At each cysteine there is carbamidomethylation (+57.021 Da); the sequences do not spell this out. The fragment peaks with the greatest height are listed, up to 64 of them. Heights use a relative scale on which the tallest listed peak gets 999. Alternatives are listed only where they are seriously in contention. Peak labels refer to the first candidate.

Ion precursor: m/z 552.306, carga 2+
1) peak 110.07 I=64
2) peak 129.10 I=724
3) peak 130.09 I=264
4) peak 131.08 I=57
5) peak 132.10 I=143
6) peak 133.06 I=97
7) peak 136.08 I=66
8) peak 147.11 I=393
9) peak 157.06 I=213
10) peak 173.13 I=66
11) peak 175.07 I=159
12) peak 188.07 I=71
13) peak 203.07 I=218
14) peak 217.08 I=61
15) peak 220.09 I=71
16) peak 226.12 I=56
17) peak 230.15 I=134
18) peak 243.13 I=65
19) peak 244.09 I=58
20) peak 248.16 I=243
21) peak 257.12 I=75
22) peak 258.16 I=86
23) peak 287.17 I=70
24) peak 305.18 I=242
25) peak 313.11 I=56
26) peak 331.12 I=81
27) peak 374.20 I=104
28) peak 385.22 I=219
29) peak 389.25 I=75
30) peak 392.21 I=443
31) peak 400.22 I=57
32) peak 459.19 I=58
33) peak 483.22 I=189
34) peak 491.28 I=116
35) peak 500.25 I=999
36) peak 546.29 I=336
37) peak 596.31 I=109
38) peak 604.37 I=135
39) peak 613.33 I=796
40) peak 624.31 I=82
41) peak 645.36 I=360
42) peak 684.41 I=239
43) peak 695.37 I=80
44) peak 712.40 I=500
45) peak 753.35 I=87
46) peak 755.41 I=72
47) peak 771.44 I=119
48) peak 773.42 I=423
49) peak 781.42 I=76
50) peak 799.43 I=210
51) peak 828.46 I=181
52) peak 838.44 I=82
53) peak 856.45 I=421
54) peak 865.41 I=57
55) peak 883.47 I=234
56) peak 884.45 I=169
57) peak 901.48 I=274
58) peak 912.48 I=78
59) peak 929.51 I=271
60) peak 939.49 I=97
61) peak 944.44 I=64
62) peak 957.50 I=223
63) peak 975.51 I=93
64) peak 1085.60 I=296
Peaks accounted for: 147.11: y1 +K, 248.16: y2 +T, 305.18: y3 +G, 392.21: y4 +S, 491.28: y5 +V, 604.37: y6 +I, 385.22: b3 +RID, 500.25: b4 +D, 613.33: b5 +I, 712.40: b6 +V, 799.43: b7 +S, 400.22: b7^2, 856.45: b8 +G, 957.50: b9 +T, 129.10: y1-H2O, 130.09: y1-NH3, 230.15: y2-H2O, 287.17: y3-H2O, 374.20: y4-H2O, 483.22: b4-NH3, 596.31: b5-NH3, 695.37: b6-NH3, 781.42: b7-H2O, 838.44: b8-H2O, 939.49: b9-H2O, 684.41: a6, 771.44: a7, 828.46: a8, 929.51: a9
What it could be:
1) RIDDIVSGTK (prob. 99%)
PTMs: none | Molecular formula: C46H82N14O17 | Backbone bonds with an ion: 7 of 9 | From protein: T-complex protein 1 subunit gamma (cct-3, Q9N4J8) | Specificity: one end was not made by the enzyme

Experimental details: The analysed material came from Caenorhabditis elegans. Conditions of this sample: strain: syp-4::ha(ie29); gfp::cosa-1(meIs8); genotype: HA-tagged SYP-4, GFP-tagged COSA-1; material: meiotic nuclei from germline; time: young adult (48 hours after L1); medium: peptone-enriched nematode growth medium with E. coli OP50; treatment: bait: anti-HA antibody (SYP-4::HA); extract: anti-HA immunoprecipitation, in-gel digestion. Proteolysis: chymotrypsin.